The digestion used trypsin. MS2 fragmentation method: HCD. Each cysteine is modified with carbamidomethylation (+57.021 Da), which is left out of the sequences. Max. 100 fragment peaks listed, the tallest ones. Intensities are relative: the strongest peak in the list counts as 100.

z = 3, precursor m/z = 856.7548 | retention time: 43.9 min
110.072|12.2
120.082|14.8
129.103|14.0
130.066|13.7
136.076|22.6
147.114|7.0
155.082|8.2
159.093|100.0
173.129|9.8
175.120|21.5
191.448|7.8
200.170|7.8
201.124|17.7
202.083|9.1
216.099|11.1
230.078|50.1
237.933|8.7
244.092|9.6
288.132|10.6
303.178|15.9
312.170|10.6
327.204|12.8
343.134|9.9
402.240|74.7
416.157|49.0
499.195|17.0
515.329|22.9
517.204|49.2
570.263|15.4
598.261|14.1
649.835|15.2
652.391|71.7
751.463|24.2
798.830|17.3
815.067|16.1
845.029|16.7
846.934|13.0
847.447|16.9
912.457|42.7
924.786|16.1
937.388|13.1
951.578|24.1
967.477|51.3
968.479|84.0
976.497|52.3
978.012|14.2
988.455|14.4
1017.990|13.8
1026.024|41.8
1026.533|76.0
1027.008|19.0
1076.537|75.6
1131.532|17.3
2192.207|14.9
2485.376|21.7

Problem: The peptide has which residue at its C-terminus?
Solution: Residue: arginine (R).

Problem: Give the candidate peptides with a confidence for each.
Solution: NDWTVQNCDLDQQSIVHIVQR
Posterior probability: 0.90

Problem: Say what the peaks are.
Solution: 159.09 = imm W; 968.48 = y16-17^2; 1026.53 = y17^2; 652.39 = y5; 230.08 = b2; 517.20 = b4; 416.16 = b3; 751.46 = y6; 951.58 = y8; 515.33 = y4; 175.12 = y1; 201.12 = internal TV; 499.20 = b4-18; 303.18 = y2; 598.26 = b5-18; 846.93 = y14-18^2; 110.07 = imm H; 216.10 = internal QS; 173.13 = internal TV-28; 244.09 = internal DQ; 202.08 = a2

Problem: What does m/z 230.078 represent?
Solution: At m/z 230.078: b2, corresponding to the first 2 residues (ND), charge 1+.

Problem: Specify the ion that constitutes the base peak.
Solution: It is imm W at m/z 159.093: the immonium ion of tryptophan.